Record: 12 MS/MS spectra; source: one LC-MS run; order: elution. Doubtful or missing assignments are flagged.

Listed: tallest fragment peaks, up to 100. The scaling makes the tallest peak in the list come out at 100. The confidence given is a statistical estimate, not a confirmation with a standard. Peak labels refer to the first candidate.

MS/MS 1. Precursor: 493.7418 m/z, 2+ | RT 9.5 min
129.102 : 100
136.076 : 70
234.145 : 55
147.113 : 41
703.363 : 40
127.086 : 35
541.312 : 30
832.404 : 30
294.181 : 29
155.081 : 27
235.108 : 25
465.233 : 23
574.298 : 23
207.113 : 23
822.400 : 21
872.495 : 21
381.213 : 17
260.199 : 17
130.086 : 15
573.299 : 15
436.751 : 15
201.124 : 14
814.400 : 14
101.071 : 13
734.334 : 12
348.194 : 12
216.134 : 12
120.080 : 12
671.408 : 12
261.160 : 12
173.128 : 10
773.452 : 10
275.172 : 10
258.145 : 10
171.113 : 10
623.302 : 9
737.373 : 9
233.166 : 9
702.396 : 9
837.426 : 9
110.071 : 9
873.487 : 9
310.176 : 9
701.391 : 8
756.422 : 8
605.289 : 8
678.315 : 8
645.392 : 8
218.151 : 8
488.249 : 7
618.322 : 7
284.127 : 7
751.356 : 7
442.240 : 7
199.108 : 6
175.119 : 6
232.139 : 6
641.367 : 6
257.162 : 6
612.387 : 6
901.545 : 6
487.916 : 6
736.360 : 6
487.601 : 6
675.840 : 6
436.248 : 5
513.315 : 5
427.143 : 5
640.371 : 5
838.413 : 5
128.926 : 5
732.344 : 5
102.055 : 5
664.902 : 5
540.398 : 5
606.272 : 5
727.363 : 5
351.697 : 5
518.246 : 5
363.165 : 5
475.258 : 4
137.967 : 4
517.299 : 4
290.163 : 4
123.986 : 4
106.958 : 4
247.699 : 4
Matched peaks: imm Q (101.071), imm E (102.055), a2 (127.086), y1-H2O (129.102), y1-NH3 (130.086), y1 (147.113), b2 (155.081), y2-H2O (257.162), y2-NH3 (258.145), y2 (275.172), b3 (284.127), y8^2+ (465.233), y4 (517.299), y6 (703.363), y7-H2O (814.400), y7 (832.404)
Proposed sequence: GPEGEEIQK [90%]
Calculated monoisotopic mass: 985.4716 Da; Error: -2.6 ppm

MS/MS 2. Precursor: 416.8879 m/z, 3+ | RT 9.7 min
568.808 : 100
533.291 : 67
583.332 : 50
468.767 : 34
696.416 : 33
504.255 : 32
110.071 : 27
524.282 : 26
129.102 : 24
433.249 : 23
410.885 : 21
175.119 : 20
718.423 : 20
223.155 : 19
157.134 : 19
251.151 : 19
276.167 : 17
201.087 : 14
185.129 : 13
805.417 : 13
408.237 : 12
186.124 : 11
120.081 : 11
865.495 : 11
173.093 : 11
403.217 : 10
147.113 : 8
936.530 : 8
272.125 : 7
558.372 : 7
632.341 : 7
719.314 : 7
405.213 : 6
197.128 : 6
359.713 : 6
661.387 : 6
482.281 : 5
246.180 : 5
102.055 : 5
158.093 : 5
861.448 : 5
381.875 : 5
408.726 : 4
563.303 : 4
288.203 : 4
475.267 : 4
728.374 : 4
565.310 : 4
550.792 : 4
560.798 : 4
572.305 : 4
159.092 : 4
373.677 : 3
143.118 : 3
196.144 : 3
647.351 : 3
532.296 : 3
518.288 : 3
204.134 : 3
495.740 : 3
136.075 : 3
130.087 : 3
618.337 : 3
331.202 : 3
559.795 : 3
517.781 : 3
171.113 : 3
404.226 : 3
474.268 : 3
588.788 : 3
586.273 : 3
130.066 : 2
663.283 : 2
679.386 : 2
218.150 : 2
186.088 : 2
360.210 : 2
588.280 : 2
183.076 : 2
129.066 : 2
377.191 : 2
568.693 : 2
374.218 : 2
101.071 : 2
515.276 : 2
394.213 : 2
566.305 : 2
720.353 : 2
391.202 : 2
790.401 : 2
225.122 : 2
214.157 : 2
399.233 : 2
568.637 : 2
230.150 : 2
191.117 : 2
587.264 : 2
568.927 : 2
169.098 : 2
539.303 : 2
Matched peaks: a1 (101.071), imm E (102.055), imm Y (136.075), y1-NH3 (158.093), y1 (175.119), a2 (214.157), b2-NH3 (225.122), y3 (374.218), y6^2+ (394.213), parent-H2O^3+ (410.885), y8-NH3^2+ (495.740), y8^2+ (504.255), y9^2+ (560.798), b5 (618.337)
Proposed sequence: QIGYRQEAQR [85%]; none of these [15%]
Calculated monoisotopic mass: 1247.6371 Da; Error: +3.8 ppm
Likely interfering peptide: LAEAFGKKETR [z=3] - b2 (185.129), y2 (276.167), y3 (405.213), y6 (718.423), y7 (865.495), y8 (936.530)

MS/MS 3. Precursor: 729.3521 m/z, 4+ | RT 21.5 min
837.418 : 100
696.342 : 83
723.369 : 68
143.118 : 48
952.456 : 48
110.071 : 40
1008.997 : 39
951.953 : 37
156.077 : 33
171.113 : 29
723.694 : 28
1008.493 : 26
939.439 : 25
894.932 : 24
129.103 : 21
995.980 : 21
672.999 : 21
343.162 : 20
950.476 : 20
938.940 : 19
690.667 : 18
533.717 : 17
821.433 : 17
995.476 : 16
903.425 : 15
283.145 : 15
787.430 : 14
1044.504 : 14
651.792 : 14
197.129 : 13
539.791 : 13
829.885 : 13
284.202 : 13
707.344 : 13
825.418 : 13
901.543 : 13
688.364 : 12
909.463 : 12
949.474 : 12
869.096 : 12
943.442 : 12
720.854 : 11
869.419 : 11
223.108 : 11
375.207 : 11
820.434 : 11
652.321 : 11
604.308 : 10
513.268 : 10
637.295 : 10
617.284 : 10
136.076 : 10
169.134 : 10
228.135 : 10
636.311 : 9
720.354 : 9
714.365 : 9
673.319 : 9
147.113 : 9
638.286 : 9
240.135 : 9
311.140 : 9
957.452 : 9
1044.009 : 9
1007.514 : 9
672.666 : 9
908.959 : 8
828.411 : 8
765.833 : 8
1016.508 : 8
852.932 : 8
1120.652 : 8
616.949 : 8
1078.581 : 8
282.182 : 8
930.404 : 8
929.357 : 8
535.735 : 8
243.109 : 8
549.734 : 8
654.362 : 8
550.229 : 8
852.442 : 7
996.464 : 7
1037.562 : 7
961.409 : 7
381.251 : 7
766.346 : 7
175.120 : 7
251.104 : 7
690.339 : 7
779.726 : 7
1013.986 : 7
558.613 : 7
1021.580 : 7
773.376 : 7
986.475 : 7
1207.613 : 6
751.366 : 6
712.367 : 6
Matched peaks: imm H (110.071), y1-H2O (129.103), imm Y (136.076), y1 (147.113), a2 (283.145), b2 (311.140), y3 (375.207), b9^2+ (549.734), b16^3+ (616.949), b16^3+ 13C (617.284), b8 (961.409)
Proposed sequence: YFMHGTSHHIGLNTHDYGELKTPMK [30%]; none of these [70%]

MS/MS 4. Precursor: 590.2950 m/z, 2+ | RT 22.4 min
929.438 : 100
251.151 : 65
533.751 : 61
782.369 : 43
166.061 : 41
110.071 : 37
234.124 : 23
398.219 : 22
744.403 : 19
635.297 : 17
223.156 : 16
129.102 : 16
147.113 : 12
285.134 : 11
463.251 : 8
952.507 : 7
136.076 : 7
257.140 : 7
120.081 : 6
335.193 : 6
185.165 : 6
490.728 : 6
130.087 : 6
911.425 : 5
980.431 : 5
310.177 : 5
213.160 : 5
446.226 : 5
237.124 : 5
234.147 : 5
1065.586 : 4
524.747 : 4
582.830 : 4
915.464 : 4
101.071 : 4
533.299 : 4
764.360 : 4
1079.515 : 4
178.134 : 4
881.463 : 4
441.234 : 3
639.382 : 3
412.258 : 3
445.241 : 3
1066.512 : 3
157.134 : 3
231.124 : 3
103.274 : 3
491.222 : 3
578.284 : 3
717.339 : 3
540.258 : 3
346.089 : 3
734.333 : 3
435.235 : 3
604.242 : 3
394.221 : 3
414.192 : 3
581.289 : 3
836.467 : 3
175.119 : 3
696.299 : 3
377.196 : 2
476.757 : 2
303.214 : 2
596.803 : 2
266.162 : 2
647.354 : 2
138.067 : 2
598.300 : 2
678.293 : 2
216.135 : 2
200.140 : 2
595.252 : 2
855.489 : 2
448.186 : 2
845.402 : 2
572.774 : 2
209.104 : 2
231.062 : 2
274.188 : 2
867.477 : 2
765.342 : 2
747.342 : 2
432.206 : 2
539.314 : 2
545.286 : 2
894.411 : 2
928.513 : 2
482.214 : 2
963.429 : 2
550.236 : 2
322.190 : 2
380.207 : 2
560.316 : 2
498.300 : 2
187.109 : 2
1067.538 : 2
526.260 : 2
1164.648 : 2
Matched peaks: none
Proposed sequence: unassigned
Seems to contain ions of: KHQLQDDDVLVIAHPSHLYK [z=4] - y1 (147.113), b2 (266.162), y2 (310.177), b3 (394.221), y4 (560.316), y5 (647.354), y6 (744.403), y7 (881.463), y9 (1065.586), b9 (1079.515), y10 (1164.648)

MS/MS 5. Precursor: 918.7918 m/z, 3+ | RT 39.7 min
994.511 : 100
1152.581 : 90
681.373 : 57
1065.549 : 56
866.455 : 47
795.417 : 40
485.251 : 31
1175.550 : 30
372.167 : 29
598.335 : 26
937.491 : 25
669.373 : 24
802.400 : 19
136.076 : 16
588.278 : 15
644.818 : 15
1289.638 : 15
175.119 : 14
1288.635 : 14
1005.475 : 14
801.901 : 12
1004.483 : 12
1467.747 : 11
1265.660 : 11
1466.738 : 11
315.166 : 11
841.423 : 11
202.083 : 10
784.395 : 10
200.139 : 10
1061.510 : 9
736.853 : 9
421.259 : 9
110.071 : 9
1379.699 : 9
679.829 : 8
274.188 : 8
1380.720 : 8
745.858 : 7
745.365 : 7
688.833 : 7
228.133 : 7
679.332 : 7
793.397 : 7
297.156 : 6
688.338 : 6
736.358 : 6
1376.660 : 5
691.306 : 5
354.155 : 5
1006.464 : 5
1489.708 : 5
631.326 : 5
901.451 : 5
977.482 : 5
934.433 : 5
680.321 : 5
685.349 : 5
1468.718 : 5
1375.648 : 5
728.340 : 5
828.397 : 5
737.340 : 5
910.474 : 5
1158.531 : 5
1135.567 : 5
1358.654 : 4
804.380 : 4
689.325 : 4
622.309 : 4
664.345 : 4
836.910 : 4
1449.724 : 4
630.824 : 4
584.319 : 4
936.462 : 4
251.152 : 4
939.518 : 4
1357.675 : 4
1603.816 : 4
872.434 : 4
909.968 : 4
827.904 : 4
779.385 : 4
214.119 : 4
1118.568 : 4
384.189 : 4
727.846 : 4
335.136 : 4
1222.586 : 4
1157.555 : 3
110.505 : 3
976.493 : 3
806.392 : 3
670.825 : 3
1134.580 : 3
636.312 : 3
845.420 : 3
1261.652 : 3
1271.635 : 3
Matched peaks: none
Proposed sequence: unidentified

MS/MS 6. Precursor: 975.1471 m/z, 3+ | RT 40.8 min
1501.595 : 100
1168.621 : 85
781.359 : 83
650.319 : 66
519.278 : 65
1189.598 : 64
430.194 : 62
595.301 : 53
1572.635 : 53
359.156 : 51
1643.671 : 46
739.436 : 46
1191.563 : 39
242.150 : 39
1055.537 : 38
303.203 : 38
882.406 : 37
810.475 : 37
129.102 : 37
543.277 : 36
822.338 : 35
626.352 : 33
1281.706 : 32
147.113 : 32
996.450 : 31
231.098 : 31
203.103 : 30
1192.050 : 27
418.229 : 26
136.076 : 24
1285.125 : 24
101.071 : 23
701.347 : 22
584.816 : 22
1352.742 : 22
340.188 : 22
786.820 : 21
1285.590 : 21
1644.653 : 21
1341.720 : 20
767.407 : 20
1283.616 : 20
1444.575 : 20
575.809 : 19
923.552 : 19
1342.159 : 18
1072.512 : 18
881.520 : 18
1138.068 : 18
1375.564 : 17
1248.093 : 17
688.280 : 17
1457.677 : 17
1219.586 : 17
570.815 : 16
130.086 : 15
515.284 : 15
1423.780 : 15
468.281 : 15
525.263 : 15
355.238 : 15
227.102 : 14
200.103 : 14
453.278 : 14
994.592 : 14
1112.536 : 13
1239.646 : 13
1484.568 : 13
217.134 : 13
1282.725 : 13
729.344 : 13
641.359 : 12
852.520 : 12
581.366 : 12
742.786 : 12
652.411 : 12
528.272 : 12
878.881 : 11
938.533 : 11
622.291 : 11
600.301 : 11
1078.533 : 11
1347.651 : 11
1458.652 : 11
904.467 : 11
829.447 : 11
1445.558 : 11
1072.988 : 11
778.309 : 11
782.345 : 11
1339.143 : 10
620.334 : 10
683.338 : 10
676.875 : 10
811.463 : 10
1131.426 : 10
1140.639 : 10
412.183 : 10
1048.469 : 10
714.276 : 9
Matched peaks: imm Q (101.071), y1-H2O (129.102), y1-NH3 (130.086), imm Y (136.076), y1 (147.113), b2 (242.150), b3 (355.238), y5 (595.301), y20^2+ (1138.068), y21^2+ (1219.586), y22^2+ (1285.125)
Proposed sequence: LQIMYGINGEKELTEETLEHLDGYK [55%]; none of these [45%]

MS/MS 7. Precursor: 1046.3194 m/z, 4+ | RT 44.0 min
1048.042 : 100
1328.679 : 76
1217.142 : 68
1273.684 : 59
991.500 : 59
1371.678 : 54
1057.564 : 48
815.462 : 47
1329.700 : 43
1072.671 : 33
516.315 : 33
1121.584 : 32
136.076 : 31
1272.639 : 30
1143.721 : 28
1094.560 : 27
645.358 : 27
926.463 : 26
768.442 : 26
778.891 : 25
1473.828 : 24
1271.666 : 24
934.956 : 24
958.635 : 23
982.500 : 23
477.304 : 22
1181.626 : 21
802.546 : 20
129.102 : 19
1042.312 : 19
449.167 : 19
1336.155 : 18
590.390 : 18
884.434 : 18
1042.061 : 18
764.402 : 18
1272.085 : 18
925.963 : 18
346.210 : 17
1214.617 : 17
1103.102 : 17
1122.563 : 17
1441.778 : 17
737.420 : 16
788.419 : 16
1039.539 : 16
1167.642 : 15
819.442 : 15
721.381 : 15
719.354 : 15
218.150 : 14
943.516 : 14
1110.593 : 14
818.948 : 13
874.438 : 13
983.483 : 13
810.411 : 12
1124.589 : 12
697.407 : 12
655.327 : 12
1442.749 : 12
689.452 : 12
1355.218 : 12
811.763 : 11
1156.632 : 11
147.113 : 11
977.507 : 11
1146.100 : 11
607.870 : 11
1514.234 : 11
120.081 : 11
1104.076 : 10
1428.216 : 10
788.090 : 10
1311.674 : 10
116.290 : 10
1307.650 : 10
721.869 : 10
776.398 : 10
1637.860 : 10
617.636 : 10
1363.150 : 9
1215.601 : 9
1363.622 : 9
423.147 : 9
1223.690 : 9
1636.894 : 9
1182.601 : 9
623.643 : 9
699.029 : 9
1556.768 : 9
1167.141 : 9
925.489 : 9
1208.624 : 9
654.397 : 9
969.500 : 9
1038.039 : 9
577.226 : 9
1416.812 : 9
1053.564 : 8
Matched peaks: none
Proposed sequence: no confident match

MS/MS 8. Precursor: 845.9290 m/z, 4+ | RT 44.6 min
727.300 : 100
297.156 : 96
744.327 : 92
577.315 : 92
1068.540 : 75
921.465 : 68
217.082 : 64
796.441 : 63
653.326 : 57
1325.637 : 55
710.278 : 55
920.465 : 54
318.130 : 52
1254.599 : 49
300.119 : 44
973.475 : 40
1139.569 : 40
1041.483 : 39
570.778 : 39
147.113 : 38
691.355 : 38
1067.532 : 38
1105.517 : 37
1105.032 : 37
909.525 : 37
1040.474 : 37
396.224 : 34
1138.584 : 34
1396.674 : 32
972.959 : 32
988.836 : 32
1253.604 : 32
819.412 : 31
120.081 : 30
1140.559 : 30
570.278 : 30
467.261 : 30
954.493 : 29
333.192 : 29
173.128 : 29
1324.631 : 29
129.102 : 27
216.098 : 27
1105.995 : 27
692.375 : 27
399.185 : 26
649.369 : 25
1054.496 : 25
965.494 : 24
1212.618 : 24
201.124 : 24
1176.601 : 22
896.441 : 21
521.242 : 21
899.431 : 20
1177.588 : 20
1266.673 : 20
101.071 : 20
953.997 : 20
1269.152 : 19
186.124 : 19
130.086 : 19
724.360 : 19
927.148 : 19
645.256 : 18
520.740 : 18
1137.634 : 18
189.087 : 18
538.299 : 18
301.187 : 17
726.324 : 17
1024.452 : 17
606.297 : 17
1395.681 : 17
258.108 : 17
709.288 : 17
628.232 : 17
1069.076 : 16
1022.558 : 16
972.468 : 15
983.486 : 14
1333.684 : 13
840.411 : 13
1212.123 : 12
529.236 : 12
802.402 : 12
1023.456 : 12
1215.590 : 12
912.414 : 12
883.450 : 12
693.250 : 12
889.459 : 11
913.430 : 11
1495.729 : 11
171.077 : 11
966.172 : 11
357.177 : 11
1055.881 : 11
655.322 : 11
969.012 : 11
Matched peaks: none
Proposed sequence: no confident match

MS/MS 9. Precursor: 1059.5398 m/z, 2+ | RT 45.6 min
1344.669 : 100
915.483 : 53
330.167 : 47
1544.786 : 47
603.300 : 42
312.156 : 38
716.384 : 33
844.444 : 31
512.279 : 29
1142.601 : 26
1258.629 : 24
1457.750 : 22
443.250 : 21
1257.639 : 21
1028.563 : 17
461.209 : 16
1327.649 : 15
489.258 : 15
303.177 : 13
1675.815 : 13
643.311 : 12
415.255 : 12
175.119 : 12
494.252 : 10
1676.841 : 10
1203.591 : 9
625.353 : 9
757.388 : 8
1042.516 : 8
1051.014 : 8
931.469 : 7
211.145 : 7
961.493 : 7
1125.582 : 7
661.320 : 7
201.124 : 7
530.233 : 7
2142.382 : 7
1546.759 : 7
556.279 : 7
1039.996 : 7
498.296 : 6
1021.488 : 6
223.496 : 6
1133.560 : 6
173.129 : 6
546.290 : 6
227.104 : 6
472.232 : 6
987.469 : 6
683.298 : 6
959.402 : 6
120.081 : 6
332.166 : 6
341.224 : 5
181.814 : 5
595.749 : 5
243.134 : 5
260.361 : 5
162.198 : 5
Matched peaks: none
Proposed sequence: unassigned

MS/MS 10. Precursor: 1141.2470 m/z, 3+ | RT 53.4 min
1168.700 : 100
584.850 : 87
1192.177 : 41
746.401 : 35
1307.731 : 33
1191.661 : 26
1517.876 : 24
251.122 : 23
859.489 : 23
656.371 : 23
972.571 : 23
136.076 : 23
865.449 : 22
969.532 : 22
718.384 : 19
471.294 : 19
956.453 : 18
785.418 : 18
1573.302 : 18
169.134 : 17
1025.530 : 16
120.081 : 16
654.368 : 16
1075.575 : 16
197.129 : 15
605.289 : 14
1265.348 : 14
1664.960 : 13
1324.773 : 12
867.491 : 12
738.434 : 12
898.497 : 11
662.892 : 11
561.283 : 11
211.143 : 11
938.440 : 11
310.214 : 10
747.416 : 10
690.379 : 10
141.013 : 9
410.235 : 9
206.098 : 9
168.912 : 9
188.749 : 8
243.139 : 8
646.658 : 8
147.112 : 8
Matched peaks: none
Proposed sequence: unidentified

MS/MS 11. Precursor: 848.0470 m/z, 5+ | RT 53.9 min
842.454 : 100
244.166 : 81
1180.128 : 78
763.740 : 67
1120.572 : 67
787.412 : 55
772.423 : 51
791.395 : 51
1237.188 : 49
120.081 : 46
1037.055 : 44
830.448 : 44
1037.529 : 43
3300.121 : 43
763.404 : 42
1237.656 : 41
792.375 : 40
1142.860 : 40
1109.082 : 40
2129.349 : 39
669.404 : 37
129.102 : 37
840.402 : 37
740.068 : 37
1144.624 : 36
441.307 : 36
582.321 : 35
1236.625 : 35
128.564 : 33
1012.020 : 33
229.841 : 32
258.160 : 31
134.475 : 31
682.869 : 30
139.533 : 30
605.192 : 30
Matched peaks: none
Proposed sequence: none found

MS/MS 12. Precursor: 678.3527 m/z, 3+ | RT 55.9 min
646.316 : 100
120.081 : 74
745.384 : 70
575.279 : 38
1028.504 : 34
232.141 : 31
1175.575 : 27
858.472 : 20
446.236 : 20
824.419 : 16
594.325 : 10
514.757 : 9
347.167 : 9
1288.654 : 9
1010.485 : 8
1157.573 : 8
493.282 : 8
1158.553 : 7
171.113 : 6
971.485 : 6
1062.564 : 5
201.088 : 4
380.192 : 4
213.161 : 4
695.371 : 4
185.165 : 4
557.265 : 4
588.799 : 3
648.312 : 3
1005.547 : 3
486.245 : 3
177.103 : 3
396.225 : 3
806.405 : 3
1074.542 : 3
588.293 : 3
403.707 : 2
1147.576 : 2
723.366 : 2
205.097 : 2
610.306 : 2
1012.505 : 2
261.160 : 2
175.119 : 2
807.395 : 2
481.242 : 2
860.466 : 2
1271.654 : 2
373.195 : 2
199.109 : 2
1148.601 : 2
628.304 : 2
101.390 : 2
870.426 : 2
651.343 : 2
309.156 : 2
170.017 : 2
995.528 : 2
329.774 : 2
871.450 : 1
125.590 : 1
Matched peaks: none
Proposed sequence: no confident match

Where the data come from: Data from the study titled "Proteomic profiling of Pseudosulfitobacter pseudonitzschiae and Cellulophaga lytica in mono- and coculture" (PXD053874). Organisms in this study: Cellulophaga lytica and Pseudosulfitobacter pseudonitzschiae. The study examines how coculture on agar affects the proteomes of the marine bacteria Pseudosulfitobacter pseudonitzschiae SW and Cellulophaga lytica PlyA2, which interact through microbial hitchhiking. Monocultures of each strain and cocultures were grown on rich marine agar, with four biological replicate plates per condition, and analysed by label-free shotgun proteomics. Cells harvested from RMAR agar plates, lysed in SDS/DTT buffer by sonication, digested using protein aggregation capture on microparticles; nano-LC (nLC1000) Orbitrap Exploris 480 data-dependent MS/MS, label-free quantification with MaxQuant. Conditions of this sample: material: cells from agar colonies; medium: RMAR agar (1.2% agar). Proteins were subjected to digestion with trypsin. Spectra from Orbitrap Exploris 480, fragmentation method HCD.